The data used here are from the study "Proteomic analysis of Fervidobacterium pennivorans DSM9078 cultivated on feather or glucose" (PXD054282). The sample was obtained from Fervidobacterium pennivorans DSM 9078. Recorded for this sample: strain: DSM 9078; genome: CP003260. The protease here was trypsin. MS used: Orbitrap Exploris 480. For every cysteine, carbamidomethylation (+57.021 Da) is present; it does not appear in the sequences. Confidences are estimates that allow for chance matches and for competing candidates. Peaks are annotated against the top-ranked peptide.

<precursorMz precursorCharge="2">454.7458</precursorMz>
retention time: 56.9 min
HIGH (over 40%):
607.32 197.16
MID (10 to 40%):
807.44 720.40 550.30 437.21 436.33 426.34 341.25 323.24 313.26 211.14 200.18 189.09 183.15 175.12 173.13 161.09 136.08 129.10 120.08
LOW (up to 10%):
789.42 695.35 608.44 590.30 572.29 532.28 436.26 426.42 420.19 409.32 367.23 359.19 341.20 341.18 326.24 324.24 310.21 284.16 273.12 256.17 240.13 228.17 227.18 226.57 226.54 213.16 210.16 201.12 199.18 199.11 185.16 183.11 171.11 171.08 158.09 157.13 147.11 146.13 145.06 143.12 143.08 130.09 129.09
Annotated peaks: 175.12 (y1) | 437.21 (y3) | 550.30 (y4) | 607.32 (y5) | 720.40 (y6) | 807.44 (y7) | 189.09 (b2) | 359.19 (b4) | 158.09 (y1-NH3) | 273.12 (y2-NH3) | 420.19 (y3-NH3) | 590.30 (y5-NH3) | 789.42 (y7-H2O) | 171.08 (b2-H2O) | 284.16 (b3-H2O) | 341.18 (b4-H2O) | 161.09 (a2) | 143.12 (IG-CO internal) | 171.11 (IG internal) | 173.13 (SI-CO internal) | 183.11 (SI-H2O internal) | 201.12 (SI internal) | 120.08 (Imm-F)
Peptide call: TSIGIFDR
Est. probability: 0.99
Molecular formula: C40H65N11O13
Theoretical neutral mass: 907.4763 Da
Cleavages seen: 6 of 7
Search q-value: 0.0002
Measured neutral mass: 907.477 Da
Order taken from the database: F6-D7